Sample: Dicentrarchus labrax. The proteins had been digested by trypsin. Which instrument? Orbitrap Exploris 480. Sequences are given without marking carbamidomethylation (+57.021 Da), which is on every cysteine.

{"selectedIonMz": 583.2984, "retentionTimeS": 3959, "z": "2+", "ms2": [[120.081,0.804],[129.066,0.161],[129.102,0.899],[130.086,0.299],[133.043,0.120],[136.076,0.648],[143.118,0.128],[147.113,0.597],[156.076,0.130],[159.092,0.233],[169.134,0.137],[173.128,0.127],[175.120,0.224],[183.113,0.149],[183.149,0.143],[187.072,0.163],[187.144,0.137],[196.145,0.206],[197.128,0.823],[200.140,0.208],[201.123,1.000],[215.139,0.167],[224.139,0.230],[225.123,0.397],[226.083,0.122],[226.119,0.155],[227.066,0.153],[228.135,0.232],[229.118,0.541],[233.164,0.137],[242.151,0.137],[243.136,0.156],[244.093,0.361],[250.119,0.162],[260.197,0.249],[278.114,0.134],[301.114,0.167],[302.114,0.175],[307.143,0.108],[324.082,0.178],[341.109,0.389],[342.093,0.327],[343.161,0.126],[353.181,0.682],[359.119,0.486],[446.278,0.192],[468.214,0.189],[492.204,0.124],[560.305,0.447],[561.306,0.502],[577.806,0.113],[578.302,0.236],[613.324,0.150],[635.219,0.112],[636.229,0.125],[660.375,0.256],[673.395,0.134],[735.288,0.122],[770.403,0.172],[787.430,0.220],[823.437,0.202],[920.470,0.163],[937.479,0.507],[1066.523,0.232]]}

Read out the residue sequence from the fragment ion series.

Given a precursor m/z of 583.2984 and a charge of 2+, the neutral mass equals 1164.582 Da.

y series, read from the C-terminus, beginning at water plus a proton (19.018):
y1 147.113: +128.095 = K
y2 260.197: +113.084 = L/I
y3 446.278: +186.081 = W
y4 561.306: +115.028 = D
y5 660.375: +99.069 = V
y6 823.437: +163.062 = Y
y7 937.479: +114.042 = N
y8 1066.523: +129.044 = E
MH+ exceeds the last y ion by 99.07, corresponding to V

b series, read from the N-terminus, starting from a proton (1.007):
b2 229.118: +228.111 = a gap consistent with D + L/I, or E + V, or M + P
b3 343.161: +114.043 = N

The assignment is VENYVDWIK, and calculation gives its mass as 1164.582 Da. The mass differences alone cannot distinguish L from I.

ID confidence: 0.99
Annotated peaks:
129.102	y1-H2O
130.086	y1-NH3
136.076	immonium Y
147.113	y1
159.092	immonium W
201.123	a2
229.118	b2
260.197	y2
343.161	b3
446.278	y3
561.306	y4
660.375	y5
823.437	y6
937.479	y7
1066.523	y8